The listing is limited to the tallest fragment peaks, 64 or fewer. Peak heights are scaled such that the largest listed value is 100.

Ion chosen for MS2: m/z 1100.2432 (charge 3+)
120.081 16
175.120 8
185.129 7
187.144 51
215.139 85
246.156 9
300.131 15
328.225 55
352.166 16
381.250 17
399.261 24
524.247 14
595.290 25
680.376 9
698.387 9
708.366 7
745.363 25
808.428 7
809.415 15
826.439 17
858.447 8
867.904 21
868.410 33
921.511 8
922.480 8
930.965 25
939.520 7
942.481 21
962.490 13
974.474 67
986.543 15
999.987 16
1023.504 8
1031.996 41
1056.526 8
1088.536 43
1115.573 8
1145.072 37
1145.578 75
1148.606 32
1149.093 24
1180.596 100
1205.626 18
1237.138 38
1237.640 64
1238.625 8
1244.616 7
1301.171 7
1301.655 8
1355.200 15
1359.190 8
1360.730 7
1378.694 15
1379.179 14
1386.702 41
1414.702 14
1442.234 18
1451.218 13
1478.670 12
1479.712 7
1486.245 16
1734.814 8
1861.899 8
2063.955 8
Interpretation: TLLAQGNQIALLDSPTALSM(+15.99)EEKLQQNEAR
Confidence: 0.99
Other candidates: n/a
Modifications: oxidation on M20
Error: +6.2 ppm
Matched intensity: 73%
Source protein: Kinesin-like protein KIF16B (KIF16B, Q96L93)
Position in protein: 385-414
Precursor neutral mass: 3297.708 Da
Stretches of unproven order: T1-L2, G6-N7, P15-M20, Q25-E28
Ion assignments:
175.120,y1+
246.156,y2+
745.363,y6+
858.447,y7+
986.543,y8+
1115.573,y9+
1244.616,y10+
930.965,y16++
974.474,y17++
1031.996,y18++
1088.536,y19++
1145.072,y20++
1180.596,y21++
1237.138,y22++
1301.171,y23++
1386.702,y25++
1486.245,y27++
215.139,b2+
328.225,b3+
399.261,b4+
698.387,b7+
826.439,b8+
939.520,b9+
1414.702,y12-CH4SO+
942.481,y17-CH4SO++
999.987,y18-CH4SO++
1442.234,y26-NH3++
381.250,b4-H2O+
680.376,b7-H2O+
808.428,b8-H2O+
809.415,b8-NH3+
921.511,b9-H2O+
187.144,a2+
185.129,internal-LA
300.131,internal-QGN
1145.578,y20++ M+1
1237.640,y22++ M+1

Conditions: Organism of origin: Homo sapiens. Proteins were proteolysed with trypsin. The experiment used HCD for fragmentation.